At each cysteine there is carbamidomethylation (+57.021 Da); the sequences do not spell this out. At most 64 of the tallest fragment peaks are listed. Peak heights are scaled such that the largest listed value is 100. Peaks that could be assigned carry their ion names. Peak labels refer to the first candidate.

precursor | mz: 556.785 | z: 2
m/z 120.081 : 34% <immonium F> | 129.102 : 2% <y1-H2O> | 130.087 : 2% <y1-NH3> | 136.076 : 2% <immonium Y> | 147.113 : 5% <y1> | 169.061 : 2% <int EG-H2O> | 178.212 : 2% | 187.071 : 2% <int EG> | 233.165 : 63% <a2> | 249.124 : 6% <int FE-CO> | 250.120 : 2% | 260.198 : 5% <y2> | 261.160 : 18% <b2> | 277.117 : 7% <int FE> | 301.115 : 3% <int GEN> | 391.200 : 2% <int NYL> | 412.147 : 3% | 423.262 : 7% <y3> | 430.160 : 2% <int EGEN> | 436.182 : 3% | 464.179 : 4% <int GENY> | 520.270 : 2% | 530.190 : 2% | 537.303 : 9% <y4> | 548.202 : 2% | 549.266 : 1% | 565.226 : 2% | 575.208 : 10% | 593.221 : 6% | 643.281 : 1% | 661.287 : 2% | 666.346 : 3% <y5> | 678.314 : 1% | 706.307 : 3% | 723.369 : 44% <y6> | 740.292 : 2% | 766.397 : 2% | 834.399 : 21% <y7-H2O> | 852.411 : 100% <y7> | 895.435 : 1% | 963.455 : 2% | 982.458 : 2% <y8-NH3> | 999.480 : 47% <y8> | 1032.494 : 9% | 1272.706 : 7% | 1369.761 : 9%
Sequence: LFEGENYLK
Confidence: very strong, 99%
Mods: none
Chemical formula: C52H77N11O16
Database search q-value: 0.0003
Residues whose order the peaks leave open: none

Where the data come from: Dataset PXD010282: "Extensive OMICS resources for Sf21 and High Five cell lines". Species in the dataset: Spodoptera frugiperda and Trichoplusia ni. Sample conditions: strain: High Five; material: cells; extract: tryptic peptides, high pH reversed-phase prefractionated; method: MaxQuant Andromeda peak list, HCD FTMS. Proteins were digested with trypsin. Charge deconvolution was applied to those fragments whose charge was readable.